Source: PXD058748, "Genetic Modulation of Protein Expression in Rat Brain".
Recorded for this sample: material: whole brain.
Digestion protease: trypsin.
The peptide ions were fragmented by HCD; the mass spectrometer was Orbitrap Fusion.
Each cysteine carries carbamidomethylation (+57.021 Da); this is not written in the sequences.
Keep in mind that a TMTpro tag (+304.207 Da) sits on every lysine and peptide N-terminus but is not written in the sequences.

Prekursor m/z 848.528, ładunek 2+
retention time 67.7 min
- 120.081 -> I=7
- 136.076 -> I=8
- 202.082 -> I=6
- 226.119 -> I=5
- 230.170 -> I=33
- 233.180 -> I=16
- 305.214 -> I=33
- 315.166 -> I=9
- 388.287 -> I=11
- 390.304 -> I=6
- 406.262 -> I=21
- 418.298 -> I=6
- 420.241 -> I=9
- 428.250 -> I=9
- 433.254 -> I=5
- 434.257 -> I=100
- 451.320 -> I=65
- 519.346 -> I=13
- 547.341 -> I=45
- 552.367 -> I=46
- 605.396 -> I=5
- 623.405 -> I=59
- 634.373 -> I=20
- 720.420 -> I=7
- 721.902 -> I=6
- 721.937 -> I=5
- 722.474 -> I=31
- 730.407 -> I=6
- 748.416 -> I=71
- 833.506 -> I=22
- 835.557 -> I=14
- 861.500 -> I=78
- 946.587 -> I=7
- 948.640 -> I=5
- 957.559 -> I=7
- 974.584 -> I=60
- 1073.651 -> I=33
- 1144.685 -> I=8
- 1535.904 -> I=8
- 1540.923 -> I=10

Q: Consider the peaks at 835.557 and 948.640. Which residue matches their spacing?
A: Observed difference: 113.083. Matching residue: leucine or isoleucine (L/I). Residue mass: 113.084.

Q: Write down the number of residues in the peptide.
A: A total of 10 residues.

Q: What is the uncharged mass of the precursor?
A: Using (m/z − 1.00728) × 2, the mass is 1695.041 Da.

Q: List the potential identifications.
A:
  EISNLLVATK (99%)

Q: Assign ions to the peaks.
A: 202.082 SN internal, 305.214 tag ion, 315.166 ISN internal, 406.262 a_1, 428.250 ISNL internal, 434.257 b_1, 451.320 y_1, 519.346 a_2, 547.341 b_2, 552.367 y_2, 605.396 y_3-H2O, 623.405 y_3, 634.373 b_3, 720.420 a_4, 722.474 y_4, 730.407 b_4-H2O, 748.416 b_4, 833.506 a_5, 835.557 y_5, 861.500 b_5, 946.587 a_6, 948.640 y_6, 957.559 b_6-NH3, 974.584 b_6, 1073.651 b_7, 1144.685 b_8

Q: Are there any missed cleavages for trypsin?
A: Zero missed sites.